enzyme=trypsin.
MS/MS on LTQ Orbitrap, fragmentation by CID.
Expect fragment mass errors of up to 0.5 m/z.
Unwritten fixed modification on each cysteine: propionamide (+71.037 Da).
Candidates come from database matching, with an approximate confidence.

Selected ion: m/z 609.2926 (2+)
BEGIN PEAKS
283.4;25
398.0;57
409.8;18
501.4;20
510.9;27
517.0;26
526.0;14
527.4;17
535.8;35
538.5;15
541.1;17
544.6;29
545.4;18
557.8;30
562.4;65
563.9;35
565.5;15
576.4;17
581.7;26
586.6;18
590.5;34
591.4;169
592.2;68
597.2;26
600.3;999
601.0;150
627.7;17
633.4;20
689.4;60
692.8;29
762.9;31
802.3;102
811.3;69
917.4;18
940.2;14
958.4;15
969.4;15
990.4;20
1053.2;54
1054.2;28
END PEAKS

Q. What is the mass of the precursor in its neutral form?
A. From (m/z − 1.00728) × 2 we get 1216.571 Da.

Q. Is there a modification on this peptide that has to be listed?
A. None.

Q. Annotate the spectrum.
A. 600.3 is prec-18(2+) | 802.3 is y6 | 811.3 is b7-18 | 689.4 is y5 | 398.0 is b4-18 | 958.4 is b8

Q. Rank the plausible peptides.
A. EGNDLYHELK (very strong, 99%)

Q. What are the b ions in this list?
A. b8.

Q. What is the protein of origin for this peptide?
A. ATP synthase subunit beta (atpD, A0ABQ0ECE4), residues 192 to 201.

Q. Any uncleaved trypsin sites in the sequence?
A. Missed cleavages: none.